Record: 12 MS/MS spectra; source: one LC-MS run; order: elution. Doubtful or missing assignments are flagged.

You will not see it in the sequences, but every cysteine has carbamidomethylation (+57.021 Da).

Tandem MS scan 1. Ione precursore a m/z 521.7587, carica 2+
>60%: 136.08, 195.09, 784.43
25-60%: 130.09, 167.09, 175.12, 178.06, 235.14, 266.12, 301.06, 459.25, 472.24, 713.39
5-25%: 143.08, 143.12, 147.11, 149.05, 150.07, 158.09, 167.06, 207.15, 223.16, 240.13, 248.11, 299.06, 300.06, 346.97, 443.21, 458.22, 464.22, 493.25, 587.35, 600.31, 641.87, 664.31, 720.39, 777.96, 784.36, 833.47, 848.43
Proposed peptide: GHALM[Oxidation]LNDR - 0.99
Calculated monoisotopic mass: 1041.5026 Da
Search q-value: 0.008
Measured neutral mass: 1041.503 Da
Marked peaks: 158.09 (y1-17), 167.09 (a2), 175.12 (y1), 195.09 (b2), 248.11 (b3-18), 266.12 (b3), 493.25 (y8^2), 600.31 (y5-64), 664.31 (y5), 713.39 (y6-64), 784.43 (y7-64), 848.43 (y7)

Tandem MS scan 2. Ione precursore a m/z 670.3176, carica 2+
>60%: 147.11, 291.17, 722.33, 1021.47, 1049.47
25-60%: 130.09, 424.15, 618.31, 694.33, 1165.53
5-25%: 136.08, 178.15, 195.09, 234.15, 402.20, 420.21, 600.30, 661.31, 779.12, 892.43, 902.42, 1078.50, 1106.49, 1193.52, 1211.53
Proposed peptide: WRESYPTEGSK - 0.98
Calculated monoisotopic mass: 1338.6204 Da
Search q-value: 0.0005
Measured neutral mass: 1338.621 Da
Marked peaks: 130.09 (y1-17), 136.08 (Imm-Y), 147.11 (y1), 234.15 (y2), 291.17 (y3), 402.20 (y4-18), 420.21 (y4), 600.30 (y6-18), 618.31 (y6), 661.31 (p-18^2), 694.33 (a5), 722.33 (b5), 902.42 (b7-18), 1021.47 (a8), 1049.47 (b8), 1078.50 (a9), 1106.49 (b9), 1165.53 (a10), 1193.52 (b10)

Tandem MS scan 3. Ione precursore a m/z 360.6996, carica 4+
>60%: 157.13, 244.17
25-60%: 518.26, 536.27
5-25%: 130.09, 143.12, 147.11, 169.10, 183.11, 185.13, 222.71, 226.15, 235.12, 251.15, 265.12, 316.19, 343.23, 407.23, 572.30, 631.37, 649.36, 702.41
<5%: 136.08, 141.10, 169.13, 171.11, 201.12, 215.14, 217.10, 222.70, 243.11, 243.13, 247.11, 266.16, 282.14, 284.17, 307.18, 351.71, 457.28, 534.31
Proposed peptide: EVAGNPAVAPHLHK - 0.90
Calculated monoisotopic mass: 1438.7681 Da
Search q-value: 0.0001
Measured neutral mass: 1438.769 Da
Marked peaks: 130.09 (y1-17), 147.11 (y1), 201.12 (a2), 266.16 (y2-18), 282.14 (b3-18), 284.17 (y2), 316.19 (y5^2), 351.71 (y6^2), 534.31 (y4), 631.37 (y5), 702.41 (y6)

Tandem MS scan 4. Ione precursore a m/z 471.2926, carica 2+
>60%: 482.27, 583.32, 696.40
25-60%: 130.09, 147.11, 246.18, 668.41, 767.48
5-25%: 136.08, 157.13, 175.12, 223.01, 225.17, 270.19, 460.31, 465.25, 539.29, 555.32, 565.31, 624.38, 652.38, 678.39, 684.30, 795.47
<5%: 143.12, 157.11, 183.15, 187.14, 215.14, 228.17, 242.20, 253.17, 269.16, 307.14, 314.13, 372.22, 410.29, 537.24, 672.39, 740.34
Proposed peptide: RIPDTIVK - 0.99
Calculated monoisotopic mass: 940.5706 Da
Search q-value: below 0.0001
Measured neutral mass: 940.571 Da
Marked peaks: 130.09 (y1-17), 147.11 (y1), 187.14 (int(TI-28)), 215.14 (int(TI)), 228.17 (y2-18), 242.20 (a2), 246.18 (y2), 253.17 (b2-17), 270.19 (b2), 314.13 (int(PDT)), 460.31 (y4), 465.25 (b4-17), 482.27 (b4), 555.32 (a5), 565.31 (b5-18), 583.32 (b5), 668.41 (a6), 672.39 (y6), 678.39 (b6-18), 696.40 (b6), 767.48 (a7), 795.47 (b7)

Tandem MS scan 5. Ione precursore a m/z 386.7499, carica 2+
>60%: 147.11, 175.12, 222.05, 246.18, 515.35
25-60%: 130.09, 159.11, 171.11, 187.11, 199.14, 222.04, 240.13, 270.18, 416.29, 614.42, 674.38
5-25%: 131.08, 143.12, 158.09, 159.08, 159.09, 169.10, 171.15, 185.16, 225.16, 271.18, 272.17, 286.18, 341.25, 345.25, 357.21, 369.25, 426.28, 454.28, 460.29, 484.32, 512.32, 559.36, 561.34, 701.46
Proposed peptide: ASVVAVVK - 0.99
Calculated monoisotopic mass: 771.4854 Da
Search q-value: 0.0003
Measured neutral mass: 771.485 Da
Marked peaks: 130.09 (y1-17), 131.08 (a2), 147.11 (y1), 159.08 (b2), 240.13 (b3-18), 246.18 (y2), 270.18 (int(VVA)), 286.18 (int(SVV)), 345.25 (y3), 357.21 (b4), 369.25 (int(VVAV)), 416.29 (y4), 515.35 (y5), 614.42 (y6), 701.46 (y7)

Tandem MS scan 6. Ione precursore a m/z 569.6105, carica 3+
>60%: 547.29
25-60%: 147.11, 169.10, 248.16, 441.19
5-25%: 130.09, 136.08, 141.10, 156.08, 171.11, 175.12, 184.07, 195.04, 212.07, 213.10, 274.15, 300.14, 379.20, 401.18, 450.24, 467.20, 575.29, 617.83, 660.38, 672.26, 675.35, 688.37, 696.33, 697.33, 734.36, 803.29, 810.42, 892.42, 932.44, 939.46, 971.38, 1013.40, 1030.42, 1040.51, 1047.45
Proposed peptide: NNEDYRSPAIPAMTK - 0.99
Calculated monoisotopic mass: 1705.8094 Da
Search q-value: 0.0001
Measured neutral mass: 1705.810 Da
Marked peaks: 130.09 (y1-17), 136.08 (Imm-Y), 141.10 (int(PA-28)), 147.11 (y1), 169.10 (int(PA)), 212.07 (b2-17), 248.16 (y2), 274.15 (y5^2), 300.14 (int(PAM)), 379.20 (y3), 401.18 (int(PAMT)), 450.24 (y4), 547.29 (y5), 617.83 (y11^2), 660.38 (y6), 675.35 (y12^2), 1030.42 (b9-17), 1047.45 (b9)

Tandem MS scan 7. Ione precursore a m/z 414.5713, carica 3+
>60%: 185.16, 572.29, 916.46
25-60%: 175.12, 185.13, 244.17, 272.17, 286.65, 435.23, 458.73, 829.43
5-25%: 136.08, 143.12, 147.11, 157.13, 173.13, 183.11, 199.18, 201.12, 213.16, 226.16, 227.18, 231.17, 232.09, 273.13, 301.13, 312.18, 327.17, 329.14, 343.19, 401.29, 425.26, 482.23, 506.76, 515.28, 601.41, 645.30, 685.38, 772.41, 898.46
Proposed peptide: VLLSGSIHYPR - 0.50 or VLISGSIHYPR - 0.50
Mass alone cannot separate the I and L versions.
Measured neutral mass: 1240.692 Da
Marked peaks (first sequence): 136.08 (Imm-Y), 173.13 (int(LS-28)), 175.12 (y1), 183.11 (int(LS-18)), 185.16 (a2), 199.18 (int(LL-28)), 201.12 (int(LS)), 213.16 (b2), 227.18 (int(LL)), 232.09 (int(SGS)), 272.17 (y2), 273.13 (int(HY-28)), 286.65 (y4^2), 301.13 (int(HY)), 343.19 (y5^2), 435.23 (y3), 458.73 (y8^2), 506.76 (y9-17^2), 515.28 (y9^2), 572.29 (y4), 685.38 (y5), 772.41 (y6), 829.43 (y7), 898.46 (y8-18), 916.46 (y8)

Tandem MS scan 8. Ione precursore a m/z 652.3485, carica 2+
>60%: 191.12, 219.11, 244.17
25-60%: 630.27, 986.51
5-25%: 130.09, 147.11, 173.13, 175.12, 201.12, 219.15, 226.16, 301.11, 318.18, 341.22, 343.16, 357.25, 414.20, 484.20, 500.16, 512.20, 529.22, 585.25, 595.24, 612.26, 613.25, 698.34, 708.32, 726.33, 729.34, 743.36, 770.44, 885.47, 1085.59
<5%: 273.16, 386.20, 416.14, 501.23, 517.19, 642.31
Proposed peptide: AFVTDADNLIPK - 0.99
Calculated monoisotopic mass: 1302.6820 Da
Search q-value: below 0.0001
Measured neutral mass: 1302.682 Da
Marked peaks: 130.09 (y1-17), 147.11 (y1), 173.13 (int(VT-28)), 191.12 (a2), 201.12 (int(VT)), 219.11 (b2), 226.16 (y2-18), 244.17 (y2), 301.11 (int(ADN)), 318.18 (b3), 341.22 (int(NLI)), 343.16 (int(DNL)), 357.25 (y3), 414.20 (int(ADNL)), 416.14 (int(DADN)), 770.44 (y7), 885.47 (y8), 986.51 (y9), 1085.59 (y10)

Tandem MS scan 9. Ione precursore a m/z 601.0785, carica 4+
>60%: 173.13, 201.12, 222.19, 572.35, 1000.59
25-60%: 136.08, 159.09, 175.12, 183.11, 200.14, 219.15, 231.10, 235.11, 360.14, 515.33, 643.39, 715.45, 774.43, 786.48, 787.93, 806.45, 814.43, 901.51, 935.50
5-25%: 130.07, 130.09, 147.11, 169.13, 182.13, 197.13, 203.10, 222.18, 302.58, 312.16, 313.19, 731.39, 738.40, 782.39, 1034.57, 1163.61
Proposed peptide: LSIPSKWNPSKEVEYAGQVLR - 0.99
Calculated monoisotopic mass: 2400.2801 Da
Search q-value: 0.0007
Measured neutral mass: 2400.285 Da
Marked peaks: 136.08 (Imm-Y), 159.09 (Imm-W), 173.13 (a2), 175.12 (y1), 183.11 (b2-18), 201.12 (b2), 235.11 (int(YA)), 313.19 (int(PSK)), 515.33 (y4), 572.35 (y5), 643.39 (y6), 738.40 (y13^2), 806.45 (y7), 935.50 (y8), 1034.57 (y9), 1163.61 (y10)

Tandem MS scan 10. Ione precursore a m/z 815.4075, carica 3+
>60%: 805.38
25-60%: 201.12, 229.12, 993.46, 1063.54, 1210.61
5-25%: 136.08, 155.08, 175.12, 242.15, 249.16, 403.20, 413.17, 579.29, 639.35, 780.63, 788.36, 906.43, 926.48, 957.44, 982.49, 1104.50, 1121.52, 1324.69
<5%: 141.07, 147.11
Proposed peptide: DLLSTHPGLEFLQSTPEFQER - 0.90
Calculated monoisotopic mass: 2443.2020 Da
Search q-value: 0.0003
Measured neutral mass: 2443.201 Da
Marked peaks: 155.08 (int(PG)), 175.12 (y1), 201.12 (a2), 229.12 (b2), 242.15 (int(LQ)), 403.20 (y6^2), 579.29 (y4), 788.36 (y6-17), 805.38 (y6), 906.43 (y7), 993.46 (y8), 1063.54 (b10), 1104.50 (y9-17), 1121.52 (y9), 1210.61 (b11)

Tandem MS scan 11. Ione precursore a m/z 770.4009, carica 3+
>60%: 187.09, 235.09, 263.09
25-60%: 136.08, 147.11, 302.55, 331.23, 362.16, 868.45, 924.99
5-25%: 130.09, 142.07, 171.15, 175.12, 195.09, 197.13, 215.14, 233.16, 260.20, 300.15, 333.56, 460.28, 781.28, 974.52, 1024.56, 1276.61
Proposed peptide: MMVVLGELGGRDEYSLVEALK - 0.90
Calculated monoisotopic mass: 2308.1807 Da
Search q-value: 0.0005
Measured neutral mass: 2308.181 Da
Marked peaks: 130.09 (y1-17), 136.08 (Imm-Y), 147.11 (y1), 235.09 (a2), 260.20 (y2), 263.09 (b2), 300.15 (int(LGE)), 331.23 (y3), 362.16 (b3), 460.28 (y4), 868.45 (y16^2), 924.99 (y17^2), 974.52 (y18^2)

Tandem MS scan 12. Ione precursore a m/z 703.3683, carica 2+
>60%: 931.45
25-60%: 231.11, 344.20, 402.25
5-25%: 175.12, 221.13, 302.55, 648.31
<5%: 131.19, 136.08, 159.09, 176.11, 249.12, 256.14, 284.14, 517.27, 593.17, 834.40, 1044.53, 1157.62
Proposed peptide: FTLLPWMDGVAR - 0.99
Calculated monoisotopic mass: 1404.7224 Da
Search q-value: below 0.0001
Measured neutral mass: 1404.722 Da
Marked peaks: 159.09 (Imm-W), 175.12 (y1), 221.13 (a2), 231.11 (b2-18), 249.12 (b2), 256.14 (int(PW-28)), 284.14 (int(PW)), 344.20 (b3-18), 402.25 (y4), 517.27 (y5), 648.31 (y6), 834.40 (y7), 931.45 (y8), 1044.53 (y9), 1157.62 (y10)

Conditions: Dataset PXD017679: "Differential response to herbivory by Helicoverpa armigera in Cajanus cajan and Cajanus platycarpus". In terms of species, the sample is from Cajanus cajan. Sample conditions: material: leaf. The enzyme used for digestion was trypsin. Mass spectrometer used: Q Exactive HF.